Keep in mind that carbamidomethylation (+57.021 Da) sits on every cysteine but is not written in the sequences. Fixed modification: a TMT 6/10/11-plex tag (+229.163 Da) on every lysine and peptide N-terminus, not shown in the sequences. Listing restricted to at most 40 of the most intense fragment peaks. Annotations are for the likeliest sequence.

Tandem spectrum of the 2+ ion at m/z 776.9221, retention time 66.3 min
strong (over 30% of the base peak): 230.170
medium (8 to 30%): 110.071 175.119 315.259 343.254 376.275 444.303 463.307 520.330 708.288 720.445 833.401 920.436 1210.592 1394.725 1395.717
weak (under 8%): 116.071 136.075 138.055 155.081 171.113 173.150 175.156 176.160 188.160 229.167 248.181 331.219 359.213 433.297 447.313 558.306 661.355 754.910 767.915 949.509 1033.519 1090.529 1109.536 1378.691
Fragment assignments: 171.113 -> internal IG, 230.170 -> tag ion, 315.259 -> a1, 343.254 -> b1, 376.275 -> y1, 444.303 -> b2, 463.307 -> y2, 520.330 -> y3, 661.355 -> b4, 720.445 -> y5, 767.915 -> parent-H2O++, 833.401 -> b6, 920.436 -> b7, 949.509 -> y8, 1033.519 -> b8, 1090.529 -> b9, 1109.536 -> y9, 1210.592 -> y10
Top hit: ITCGGDSIGSK
Assignment confidence: 95%
Also possible: none close
Modified residues: only the fixed ones | Monoisotopic mass: 1551.8332 Da | Mass error: -2.3 ppm | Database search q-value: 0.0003 | Neutral mass: 1551.830 Da | Residues whose order the peaks leave open: G5-D6

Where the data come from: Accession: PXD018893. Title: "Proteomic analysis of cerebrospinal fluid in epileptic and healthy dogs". The origin of the sample is Canis lupus familiaris. Conditions of this sample: material: cerebrospinal fluid. Proteolysis: trypsin. The data come from Q Exactive Plus.